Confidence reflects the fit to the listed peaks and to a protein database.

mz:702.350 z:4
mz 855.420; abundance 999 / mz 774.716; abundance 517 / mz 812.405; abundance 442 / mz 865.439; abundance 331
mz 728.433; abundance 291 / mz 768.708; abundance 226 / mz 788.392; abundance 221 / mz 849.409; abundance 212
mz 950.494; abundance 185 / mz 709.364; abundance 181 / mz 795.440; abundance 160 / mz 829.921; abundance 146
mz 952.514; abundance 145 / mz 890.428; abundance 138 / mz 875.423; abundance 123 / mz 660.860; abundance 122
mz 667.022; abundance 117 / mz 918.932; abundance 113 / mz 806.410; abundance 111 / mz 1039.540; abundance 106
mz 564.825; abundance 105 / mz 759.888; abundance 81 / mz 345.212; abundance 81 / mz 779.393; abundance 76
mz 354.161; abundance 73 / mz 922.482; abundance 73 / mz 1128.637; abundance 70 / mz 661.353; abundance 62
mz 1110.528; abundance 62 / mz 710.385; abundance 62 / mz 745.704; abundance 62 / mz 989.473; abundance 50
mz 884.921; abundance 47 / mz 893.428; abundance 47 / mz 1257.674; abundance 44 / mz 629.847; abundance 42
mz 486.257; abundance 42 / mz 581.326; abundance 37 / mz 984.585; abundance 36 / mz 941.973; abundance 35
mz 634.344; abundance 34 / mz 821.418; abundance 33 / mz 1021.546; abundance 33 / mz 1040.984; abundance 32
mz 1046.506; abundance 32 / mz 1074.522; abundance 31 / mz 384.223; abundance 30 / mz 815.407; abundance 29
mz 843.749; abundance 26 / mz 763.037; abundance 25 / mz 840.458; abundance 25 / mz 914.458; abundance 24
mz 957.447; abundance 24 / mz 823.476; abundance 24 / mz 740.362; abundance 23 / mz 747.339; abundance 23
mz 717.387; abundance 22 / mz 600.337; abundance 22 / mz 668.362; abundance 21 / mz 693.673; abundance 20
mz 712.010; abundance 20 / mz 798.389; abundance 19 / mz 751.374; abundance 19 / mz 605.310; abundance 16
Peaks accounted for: y3 = 345.212; y7 = 728.433; y10 = 984.585; y12 = 1128.637; y12^2 = 564.825; y13 = 1257.674; y14^2 = 709.364; y15^2 = 759.888; y16^2 = 788.392; y17^2 = 875.423; y18^2 = 918.932; y20^3 = 693.673; y21^3 = 745.704; y22^3 = 774.716; y23^3 = 812.405; y24^3 = 855.420; y15-NH3^2 = 751.374; y16-H2O^2 = 779.393; b3-H2O = 354.161; b6-H2O = 710.385; b7-H2O = 823.476; b8-H2O = 952.514; b9-H2O = 1039.540; int(KPGT) = 384.223
Peptide call: EIEISRLESC(pam)GTC(cam)EGSGAKPGTKPTK - 90%
Matched intensity: 59%
Bond coverage: 15 of 25
Measured neutral mass: 2805.371 Da
Order not fixed by the main ion series: E1-I2, L7-E8, G15-S16, G17-K19, P20-K23, P24-K26

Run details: Sample from Arabidopsis thaliana. Recorded for this sample: material: rosette leaf, StrepTactin affinity eluate. The enzyme used for digestion was trypsin. Spectrometer: Q Exactive.